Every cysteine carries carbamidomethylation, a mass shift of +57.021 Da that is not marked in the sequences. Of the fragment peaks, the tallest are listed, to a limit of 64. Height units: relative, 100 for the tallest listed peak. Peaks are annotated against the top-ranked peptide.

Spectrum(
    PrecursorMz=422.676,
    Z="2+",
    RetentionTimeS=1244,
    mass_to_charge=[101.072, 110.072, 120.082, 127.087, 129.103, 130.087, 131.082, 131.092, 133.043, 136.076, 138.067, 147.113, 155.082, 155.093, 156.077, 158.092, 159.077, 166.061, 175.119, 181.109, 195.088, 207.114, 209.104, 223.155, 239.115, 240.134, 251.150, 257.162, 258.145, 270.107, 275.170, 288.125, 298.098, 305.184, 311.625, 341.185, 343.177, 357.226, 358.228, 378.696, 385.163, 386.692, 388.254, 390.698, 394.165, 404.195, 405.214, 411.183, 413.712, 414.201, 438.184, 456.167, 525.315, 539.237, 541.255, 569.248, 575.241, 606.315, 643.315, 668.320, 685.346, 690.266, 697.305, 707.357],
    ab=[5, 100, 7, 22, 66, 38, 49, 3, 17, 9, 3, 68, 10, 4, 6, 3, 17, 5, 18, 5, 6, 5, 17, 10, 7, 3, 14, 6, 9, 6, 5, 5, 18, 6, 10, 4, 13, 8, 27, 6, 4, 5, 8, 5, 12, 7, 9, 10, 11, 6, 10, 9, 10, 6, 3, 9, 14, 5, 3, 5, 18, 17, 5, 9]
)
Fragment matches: y1 at 147.113 | y3 at 438.184 | y4 at 575.241 | y4^2+ at 288.125 | y5 at 690.266 | y6^2+ at 394.165 | b2 at 155.082 | b3 at 270.107 | y1-H2O at 129.103 | y1-NH3 at 130.087 | y6-H2O^2+ at 385.163 | a2 at 127.087 | imm H at 110.072 | imm C(cam) at 133.043 | y1-NH3 13C at 131.092
Proposed peptides: {"GPDHCMK": "highly likely, 95%"}
Mods: only the fixed ones; Formula: C33H53N11O11S2; Theoretical neutral mass: 843.3367 Da; Intensity explained: 47%; Cleavages seen: 5 of 6; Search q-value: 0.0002; Observed mass: 843.337 Da; Specificity: one end was not made by the enzyme

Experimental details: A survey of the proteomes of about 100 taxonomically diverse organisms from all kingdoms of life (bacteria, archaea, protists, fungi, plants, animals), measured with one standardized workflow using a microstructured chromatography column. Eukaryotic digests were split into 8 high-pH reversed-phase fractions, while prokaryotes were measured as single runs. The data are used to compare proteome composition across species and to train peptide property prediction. Experimental condition: organism: Gallus gallus; fraction: high-pH fraction 7. Peptides were generated by digestion with trypsin. Mass spectrometer Q Exactive, fragmentation HCD.